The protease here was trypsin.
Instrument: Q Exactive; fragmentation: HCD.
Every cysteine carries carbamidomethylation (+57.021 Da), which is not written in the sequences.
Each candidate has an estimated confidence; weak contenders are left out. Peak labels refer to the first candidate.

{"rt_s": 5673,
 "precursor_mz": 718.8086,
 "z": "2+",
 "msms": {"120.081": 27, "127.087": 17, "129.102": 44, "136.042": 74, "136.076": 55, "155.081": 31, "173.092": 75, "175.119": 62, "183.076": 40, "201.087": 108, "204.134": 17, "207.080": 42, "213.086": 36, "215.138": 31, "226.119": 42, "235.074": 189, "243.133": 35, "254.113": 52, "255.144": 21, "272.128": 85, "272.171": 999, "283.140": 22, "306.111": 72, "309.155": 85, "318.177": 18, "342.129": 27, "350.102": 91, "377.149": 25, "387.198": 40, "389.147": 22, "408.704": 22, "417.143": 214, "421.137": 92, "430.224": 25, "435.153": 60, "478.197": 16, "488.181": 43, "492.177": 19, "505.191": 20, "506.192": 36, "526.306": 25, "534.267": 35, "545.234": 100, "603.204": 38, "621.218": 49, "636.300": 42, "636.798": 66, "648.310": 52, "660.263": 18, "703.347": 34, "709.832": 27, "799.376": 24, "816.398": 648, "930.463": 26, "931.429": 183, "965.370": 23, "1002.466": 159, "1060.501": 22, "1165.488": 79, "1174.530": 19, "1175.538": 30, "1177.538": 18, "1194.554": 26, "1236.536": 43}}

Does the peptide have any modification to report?
Yes, it bears dioxidation on M4.

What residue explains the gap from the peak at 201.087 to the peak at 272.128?
They sit 71.041 apart, and that matches alanine (A) (residue mass 71.037).

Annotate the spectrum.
{"y1": 175.119, "y2": 272.171, "y3": 387.198, "y4": 534.267, "y5": 648.310, "y7": 816.398, "y7 2+": 408.704, "y8": 931.429, "y9": 1002.466, "y10": 1165.488, "y11": 1236.536, "b2": 201.087, "b3": 272.128, "b4": 435.153, "b5": 506.192, "b6": 621.218, "y2-NH3": 255.144, "y7-NH3": 799.376, "b2-H2O": 183.076, "b3-H2O": 254.113, "b4-H2O": 417.143, "b5-H2O": 488.181, "b6-H2O": 603.204, "a2": 173.092, "a5": 478.197, "AM(diox)-CO internal": 207.080, "DP internal": 213.086, "AM(diox) internal": 235.074, "PAN internal": 283.140, "AAM(diox) internal": 306.111, "M(diox)AD internal": 350.102, "AAM(diox)A internal": 377.149, "AM(diox)AD internal": 421.137, "PANFD internal": 545.234, "F immonium": 120.081}

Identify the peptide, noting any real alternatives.
EAAM(diox)ADPANFDPR
Certainty: 90%

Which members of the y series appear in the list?
y1, y2, y3, y4, y5, y7, y8, y9, y10 and y11.

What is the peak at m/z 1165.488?
That's y10 at m/z 1165.488, in other words the last 10 residues (MADPANFDPR), charge 1+.

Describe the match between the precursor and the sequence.
From the calculated m/z, 718.8092, an error of -0.8 ppm follows.

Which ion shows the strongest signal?
Peak m/z 272.171 -> y2: the last 2 residues (PR), charge 1+.